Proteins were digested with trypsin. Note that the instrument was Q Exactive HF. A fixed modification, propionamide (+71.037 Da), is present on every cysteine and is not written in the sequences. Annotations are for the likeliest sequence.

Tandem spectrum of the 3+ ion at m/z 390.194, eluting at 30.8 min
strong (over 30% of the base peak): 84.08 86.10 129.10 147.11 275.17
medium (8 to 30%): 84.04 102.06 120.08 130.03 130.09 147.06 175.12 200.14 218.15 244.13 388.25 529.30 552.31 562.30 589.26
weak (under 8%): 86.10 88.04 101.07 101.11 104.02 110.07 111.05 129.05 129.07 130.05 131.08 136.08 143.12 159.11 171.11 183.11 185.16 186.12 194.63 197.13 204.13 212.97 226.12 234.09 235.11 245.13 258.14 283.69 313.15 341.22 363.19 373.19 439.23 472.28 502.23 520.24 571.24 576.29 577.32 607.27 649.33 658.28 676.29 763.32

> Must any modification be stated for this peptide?
No, none to report.

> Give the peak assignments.
- y1 +K, 147.11
- y2 +A, 218.15
- y3 +G, 275.17
- y4 +L, 388.25
- y4^2+, 194.63
- y5 +C, 562.30
- y6 +S, 649.33
- b2 +KD, 244.13
- b4 +FE, 520.24
- b5 +S, 607.27
- y1-H2O, 129.10
- y1-NH3, 130.09
- y2-H2O, 200.14
- y3-NH3, 258.14
- b2-H2O, 226.12
- b3-H2O, 373.19
- b4-H2O, 502.23
- b5-H2O, 589.26
- b6-H2O, 763.32
- a1, 101.11
- internal GA-CO, 101.07
- internal GA, 129.07
- internal LG-CO, 143.12
- internal LG, 171.11
- immonium E-H2O, 84.04
- immonium K-NH3, 84.08
- immonium L/I, 86.10
- immonium D, 88.04
- immonium E, 102.06
- immonium F, 120.08

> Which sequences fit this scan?
KDFESCLGAK
Confidence in the match: high, 99%

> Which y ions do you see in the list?
y1, y2, y3, y4, y5 and y6.

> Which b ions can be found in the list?
b2, b4 and b5.

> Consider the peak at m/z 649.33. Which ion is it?
You are looking at y6 at m/z 649.33, which corresponds to the last 6 residues (SCLGAK), charge 1+.

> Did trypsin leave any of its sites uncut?
It contains 1, located after K1.